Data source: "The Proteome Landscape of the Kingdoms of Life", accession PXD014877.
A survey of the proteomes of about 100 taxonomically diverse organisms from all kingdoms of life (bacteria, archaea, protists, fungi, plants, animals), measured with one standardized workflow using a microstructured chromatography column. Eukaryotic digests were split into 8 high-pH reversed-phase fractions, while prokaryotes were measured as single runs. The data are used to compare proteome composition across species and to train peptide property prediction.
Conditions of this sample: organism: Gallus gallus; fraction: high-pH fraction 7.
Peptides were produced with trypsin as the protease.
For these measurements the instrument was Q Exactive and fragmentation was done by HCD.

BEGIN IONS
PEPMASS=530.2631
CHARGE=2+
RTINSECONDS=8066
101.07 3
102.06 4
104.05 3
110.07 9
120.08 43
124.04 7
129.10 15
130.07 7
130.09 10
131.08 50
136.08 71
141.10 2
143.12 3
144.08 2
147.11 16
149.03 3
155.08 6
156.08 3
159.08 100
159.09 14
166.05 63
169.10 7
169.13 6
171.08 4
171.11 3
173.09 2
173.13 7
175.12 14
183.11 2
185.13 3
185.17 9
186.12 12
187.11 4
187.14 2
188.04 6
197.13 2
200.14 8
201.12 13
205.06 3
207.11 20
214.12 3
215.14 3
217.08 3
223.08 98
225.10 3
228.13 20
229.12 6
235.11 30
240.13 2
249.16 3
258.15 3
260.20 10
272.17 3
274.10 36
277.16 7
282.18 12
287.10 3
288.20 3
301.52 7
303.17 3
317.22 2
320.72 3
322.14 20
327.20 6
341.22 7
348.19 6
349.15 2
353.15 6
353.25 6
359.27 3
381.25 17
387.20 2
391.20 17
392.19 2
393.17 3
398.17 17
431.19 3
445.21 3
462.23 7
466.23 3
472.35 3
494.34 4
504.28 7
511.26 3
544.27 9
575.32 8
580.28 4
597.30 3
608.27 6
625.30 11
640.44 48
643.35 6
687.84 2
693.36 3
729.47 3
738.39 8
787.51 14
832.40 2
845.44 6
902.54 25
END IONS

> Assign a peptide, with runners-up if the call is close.
YAYLNIVGM[Oxidation]
Confidence: almost certain
Lower-ranked matches: none

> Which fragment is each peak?
y1 (166.05); y2 (223.08); y3 (322.14); b2 (235.11); b3 (398.17); b4 (511.26); b5 (625.30); b6 (738.39); y1-CH4SO (102.06); y2-CH4SO (159.08); y2-H2O (205.06); y3-CH4SO (258.15); b5-NH3 (608.27); a2 (207.11); a5 (597.30); int NIV (327.20); int LNI (341.22); int AYL (348.19); int YLN (391.20); int AYLN (462.23); int YLNI (504.28); imm. M (104.05); imm. Y (136.08)

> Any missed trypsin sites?
Missed cleavages: none.

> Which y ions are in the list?
y1, y2 and y3.

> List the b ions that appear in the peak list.
b2, b3, b4, b5 and b6.

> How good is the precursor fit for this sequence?
Referenced to the computed m/z of 530.2626, the error is +0.9 ppm.